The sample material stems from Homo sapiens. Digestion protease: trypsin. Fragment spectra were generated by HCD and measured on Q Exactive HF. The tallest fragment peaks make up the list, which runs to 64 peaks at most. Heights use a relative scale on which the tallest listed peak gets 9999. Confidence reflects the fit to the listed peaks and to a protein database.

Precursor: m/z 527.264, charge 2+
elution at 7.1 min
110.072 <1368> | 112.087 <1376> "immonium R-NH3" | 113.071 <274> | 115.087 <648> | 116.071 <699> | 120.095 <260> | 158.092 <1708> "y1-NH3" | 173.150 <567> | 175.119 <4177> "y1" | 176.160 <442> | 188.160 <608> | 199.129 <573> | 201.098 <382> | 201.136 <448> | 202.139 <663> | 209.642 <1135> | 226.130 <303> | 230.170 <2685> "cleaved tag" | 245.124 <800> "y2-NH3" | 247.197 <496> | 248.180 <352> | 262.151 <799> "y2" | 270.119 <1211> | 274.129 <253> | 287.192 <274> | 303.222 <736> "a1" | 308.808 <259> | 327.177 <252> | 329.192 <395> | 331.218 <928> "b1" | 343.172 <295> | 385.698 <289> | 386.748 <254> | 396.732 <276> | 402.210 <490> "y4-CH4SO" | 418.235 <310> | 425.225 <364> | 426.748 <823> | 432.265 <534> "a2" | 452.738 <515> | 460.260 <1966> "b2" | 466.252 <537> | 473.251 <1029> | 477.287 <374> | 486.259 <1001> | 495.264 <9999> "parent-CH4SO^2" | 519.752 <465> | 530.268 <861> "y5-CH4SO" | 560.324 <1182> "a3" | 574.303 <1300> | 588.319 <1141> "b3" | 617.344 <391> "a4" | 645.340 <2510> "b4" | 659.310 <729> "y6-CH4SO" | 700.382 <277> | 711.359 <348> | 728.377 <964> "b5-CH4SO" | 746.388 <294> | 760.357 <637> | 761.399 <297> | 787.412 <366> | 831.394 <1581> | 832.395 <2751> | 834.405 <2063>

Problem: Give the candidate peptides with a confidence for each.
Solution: [TMT6plex]-TEQGM[Oxidation]SR - 98%